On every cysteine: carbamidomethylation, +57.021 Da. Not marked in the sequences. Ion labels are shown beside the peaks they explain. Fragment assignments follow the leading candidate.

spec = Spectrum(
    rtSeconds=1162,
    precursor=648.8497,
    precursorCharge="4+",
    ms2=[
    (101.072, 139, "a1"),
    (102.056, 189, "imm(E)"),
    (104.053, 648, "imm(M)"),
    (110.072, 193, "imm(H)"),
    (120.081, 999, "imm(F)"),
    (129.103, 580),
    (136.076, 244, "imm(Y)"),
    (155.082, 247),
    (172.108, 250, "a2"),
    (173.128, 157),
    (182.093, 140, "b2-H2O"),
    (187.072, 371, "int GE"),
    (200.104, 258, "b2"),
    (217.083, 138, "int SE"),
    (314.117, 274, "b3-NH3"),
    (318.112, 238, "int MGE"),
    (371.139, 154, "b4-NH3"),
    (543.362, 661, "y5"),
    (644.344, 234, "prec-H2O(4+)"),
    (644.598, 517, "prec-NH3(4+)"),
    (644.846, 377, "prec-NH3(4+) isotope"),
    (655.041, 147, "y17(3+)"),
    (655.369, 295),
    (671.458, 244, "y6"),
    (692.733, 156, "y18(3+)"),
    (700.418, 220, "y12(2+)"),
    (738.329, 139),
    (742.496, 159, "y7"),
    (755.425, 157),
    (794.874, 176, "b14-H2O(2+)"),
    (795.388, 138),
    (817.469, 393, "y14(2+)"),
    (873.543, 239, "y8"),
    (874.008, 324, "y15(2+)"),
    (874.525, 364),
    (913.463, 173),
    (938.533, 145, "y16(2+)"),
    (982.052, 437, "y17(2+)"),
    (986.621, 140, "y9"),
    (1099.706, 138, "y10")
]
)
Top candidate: QAMGELSELSFHYLIMAKGVIVR 99%
Theoretical neutral mass: 2591.3604 Da
Mass error: +3.6 ppm
Bond coverage: 13 of 22
Protein: Pregnancy zone protein (PZP, P20742)
Neutral mass: 2591.370 Da

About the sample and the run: Sample from Homo sapiens. The digestion used trypsin. How were the ions fragmented? By HCD.